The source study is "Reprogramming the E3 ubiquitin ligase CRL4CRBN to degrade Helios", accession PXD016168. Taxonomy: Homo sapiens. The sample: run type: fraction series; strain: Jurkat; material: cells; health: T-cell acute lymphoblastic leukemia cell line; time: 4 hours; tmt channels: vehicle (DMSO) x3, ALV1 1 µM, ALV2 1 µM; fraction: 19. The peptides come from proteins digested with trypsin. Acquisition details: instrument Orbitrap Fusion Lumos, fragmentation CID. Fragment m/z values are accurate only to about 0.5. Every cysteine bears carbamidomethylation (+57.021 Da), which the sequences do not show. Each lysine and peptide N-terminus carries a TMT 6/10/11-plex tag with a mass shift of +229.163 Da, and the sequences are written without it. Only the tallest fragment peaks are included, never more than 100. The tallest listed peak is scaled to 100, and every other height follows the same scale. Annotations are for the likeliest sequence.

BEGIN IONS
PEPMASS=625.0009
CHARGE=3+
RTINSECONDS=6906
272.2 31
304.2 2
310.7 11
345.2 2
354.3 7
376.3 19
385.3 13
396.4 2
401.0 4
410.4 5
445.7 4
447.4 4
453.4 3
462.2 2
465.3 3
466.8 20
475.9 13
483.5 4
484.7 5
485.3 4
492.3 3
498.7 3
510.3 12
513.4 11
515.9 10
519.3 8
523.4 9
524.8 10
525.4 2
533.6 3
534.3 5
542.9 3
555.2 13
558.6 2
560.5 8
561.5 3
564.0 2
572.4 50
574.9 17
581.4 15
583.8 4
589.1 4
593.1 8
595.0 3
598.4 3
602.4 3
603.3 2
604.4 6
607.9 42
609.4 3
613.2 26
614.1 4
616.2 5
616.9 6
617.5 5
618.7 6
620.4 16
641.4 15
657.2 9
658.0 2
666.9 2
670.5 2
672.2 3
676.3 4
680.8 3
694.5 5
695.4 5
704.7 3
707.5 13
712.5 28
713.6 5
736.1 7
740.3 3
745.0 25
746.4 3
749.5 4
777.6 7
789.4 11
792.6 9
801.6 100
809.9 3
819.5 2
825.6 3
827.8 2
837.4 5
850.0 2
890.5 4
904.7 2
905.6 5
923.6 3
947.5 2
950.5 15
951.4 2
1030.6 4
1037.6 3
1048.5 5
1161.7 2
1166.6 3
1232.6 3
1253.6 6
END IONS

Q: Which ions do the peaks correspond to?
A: 272.2 = y2 +PR; 385.3 = y3 +L; 513.4 = y4 +Q; 641.4 = y5 +Q; 712.5 = y6 +A; 825.6 = y7 +L; 492.3 = y9++ +GT; 542.9 = y10++ +T; 657.2 = y12++ +DI; 345.2 = b1 +D; 676.3 = b4 +SED; 789.4 = b5 +I; 890.5 = b6 +T; 947.5 = b7 +G; 1048.5 = b8 +T; 524.8 = b8++; 1161.7 = b9 +L; 581.4 = b9++; 1232.6 = b10 +A; 745.0 = b12++ +QQ; 801.6 = b13++ +L; 694.5 = y6-H2O; 515.9 = b8-H2O++; 572.4 = b9-H2O++; 607.9 = b10-H2O++; 792.6 = b13-H2O++; 713.6 = y6 13C

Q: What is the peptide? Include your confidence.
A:
  DSEDITGTLAQQLPR | confident, 99%

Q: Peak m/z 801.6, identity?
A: What appears at m/z 801.6 is b13++, namely the first 13 residues (DSEDITGTLAQQL), charge 2+.

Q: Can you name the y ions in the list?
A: y2, y3, y4, y5, y6, y7, y9, y10 and y12.

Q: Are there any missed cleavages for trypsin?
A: No site was missed.

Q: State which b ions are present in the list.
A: b1, b4, b5, b6, b7, b8, b9, b10, b12 and b13.